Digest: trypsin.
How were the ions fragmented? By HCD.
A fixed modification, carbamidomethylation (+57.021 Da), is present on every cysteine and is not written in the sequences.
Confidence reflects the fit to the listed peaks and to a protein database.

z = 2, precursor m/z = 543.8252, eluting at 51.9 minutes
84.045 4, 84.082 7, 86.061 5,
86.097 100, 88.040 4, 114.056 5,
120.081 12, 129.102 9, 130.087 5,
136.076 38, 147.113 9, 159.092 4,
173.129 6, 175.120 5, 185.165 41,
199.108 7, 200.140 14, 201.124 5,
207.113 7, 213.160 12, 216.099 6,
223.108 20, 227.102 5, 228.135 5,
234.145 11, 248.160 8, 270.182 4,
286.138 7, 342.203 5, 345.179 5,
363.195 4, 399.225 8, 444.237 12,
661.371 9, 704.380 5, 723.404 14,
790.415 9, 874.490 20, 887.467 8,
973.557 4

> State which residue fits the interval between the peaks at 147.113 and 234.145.
Peak-to-peak difference 87.032; matches serine (S), residue mass 87.032.

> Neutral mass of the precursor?
Neutral mass = 2 × (m/z − 1.00728) = 1085.636 Da.

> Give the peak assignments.
imm. L/I (86.097); a2 (185.165); y8 (874.490); b2 (213.160); y2 (234.145); y1-H2O (129.102); y1 (147.113); int. GIDL (399.225); int. GID (286.138); imm. K-NH3 (84.082); y3-H2O (345.179); int. IDL (342.203); y6 (704.380); y1-NH3 (130.087); imm. D (88.040); b3 (270.182); y9 (973.557); imm. E-H2O (84.045)

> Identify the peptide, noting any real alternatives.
{"IVGIDLIESK": "very strong"}

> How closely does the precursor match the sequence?
Referenced to the computed m/z of 543.8239, the error is +2.4 ppm.